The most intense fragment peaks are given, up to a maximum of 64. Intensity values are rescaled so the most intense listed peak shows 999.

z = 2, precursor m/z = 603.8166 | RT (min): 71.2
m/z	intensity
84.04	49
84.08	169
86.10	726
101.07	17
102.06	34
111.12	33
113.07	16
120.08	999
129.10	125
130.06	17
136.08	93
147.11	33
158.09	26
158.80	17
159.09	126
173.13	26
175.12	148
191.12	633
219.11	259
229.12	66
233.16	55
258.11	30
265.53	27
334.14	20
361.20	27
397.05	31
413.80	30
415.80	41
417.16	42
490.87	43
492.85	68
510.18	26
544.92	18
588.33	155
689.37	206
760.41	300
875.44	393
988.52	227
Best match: AFLDATGGLWR
Reliability: 0.99
Elemental formula: C56H83N15O15
Calculated monoisotopic mass: 1205.6193 Da
Error: -0.5 ppm
Share of listed intensity explained: 80%
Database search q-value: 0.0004
Measured neutral mass: 1205.619 Da
Residues the ladder does not order: A1-F2, G7-L9
Peak labels:
* 86.10 = imm L/I
* 120.08 = imm F
* 158.09 = y1-NH3+
* 159.09 = imm W
* 175.12 = y1+
* 191.12 = a2+
* 219.11 = b2+
* 229.12 = LD internal
* 361.20 = y2+
* 588.33 = y5+
* 689.37 = y6+
* 760.41 = y7+
* 875.44 = y8+
* 988.52 = y9+

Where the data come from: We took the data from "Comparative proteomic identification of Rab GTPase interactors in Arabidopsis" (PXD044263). Sample source (organism): Arabidopsis thaliana. The sample: strain: Col-0; material: roots; treatment: naphthyl acetic acid; dose: 5 µM; time: 3 days after treatment (17 days growth); medium: 0.3x Murashige and Skoog, 1% sucrose, liquid; extract: anti-GFP co-immunoprecipitation of crosslinked microsomes. The digestion used trypsin. Instrument = Q Exactive.